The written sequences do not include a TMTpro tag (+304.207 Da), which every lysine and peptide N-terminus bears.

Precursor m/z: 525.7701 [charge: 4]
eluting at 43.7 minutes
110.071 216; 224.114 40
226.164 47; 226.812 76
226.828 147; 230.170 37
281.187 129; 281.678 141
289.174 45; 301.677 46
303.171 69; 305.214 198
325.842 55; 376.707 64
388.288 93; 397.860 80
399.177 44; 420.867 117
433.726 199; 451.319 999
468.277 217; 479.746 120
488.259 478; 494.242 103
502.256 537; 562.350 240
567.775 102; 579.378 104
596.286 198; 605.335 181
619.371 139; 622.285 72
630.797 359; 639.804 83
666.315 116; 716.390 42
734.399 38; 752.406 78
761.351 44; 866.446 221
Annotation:
imm(H) 110.071
y1++ 226.164
y2-NH3++ 281.678
b2++ 303.171
tag ion 305.214
b3++ 376.707
b7+++ 397.860
internal-HFN 399.177
b4++ 433.726
y1 451.319
b1 468.277
b5++ 502.256
y2-NH3 562.350
b6++ 567.775
y2 579.378
b7++ 596.286
b2 605.335
y3-NH3 619.371
b8-H2O++ 630.797
b8++ 639.804
b9-H2O++ 666.315
b3-H2O 734.399
b3 752.406
b11++ 761.351
b4 866.446
Proposed peptides:
* YHFNHMGSAN[+0.9840]GQK [90%]
Theoretical neutral mass: 2099.0504 Da
Mass error: +0.4 ppm
Bonds covered: 10 of 12
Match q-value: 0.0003
Observed mass: 2099.051 Da

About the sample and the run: Proteins were cut into peptides with trypsin. Acquisition was done on Orbitrap Fusion Lumos.